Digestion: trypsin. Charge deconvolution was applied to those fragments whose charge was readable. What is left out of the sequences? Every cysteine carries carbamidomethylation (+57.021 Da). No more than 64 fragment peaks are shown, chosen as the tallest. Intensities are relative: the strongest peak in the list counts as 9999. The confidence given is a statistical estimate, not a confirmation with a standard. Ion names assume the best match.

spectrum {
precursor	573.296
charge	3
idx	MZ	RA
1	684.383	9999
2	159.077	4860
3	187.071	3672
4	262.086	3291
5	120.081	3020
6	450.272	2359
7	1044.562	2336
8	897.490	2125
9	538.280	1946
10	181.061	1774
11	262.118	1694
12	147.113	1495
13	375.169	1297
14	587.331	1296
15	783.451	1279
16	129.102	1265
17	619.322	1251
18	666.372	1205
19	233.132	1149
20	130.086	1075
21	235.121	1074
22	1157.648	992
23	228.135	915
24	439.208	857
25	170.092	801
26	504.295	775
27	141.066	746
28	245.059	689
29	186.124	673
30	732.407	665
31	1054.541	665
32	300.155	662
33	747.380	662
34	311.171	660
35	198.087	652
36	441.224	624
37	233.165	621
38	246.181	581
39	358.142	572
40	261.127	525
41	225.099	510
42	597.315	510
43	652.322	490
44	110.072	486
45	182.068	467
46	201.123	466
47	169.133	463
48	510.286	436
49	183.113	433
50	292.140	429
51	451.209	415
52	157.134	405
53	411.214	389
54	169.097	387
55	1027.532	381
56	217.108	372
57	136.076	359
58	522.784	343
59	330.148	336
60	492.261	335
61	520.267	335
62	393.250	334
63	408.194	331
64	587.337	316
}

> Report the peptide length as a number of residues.
The peptide has 15 residues.

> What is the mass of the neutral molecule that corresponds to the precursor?
1716.866 Da, the result of (m/z minus 1.00728) times 3.

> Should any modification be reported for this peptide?
Yes, the peptide is modified: oxidation on M5.

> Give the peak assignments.
684.38 y6 | 159.08 a2 | 187.07 b2 | 262.09 int. NM(+15.99) | 120.08 imm F | 450.27 y4 | 1044.56 y9 | 897.49 y8 | 538.28 int. PHGFV | 262.12 int. FN | 147.11 y1 | 375.17 int. LNM(+15.99) | 587.33 y5 | 783.45 y7 | 129.10 y1-H2O | 233.13 int. M(+15.99)L-CO | 130.09 y1-NH3 | 235.12 int. PH | 1157.65 y10 | 228.14 int. LN | 439.21 int. PHGF | 300.16 b3 | 311.17 int. NVP | 441.22 int. HGFV | 246.18 y2 | 261.13 int. M(+15.99)L | 110.07 imm H | 292.14 int. PHG | 1027.53 y9-NH3 | 522.78 y9++ | 393.25 y3 | 408.19 int. M(+15.99)LF

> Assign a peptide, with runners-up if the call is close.
DALNM(+15.99)LFNVPHGFVK - very strong, 99%

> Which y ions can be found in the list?
y1, y2, y3, y4, y5, y6, y7, y8, y9 and y10.

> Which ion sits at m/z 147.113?
m/z 147.113 = y1; the last residue (K), charge 1+.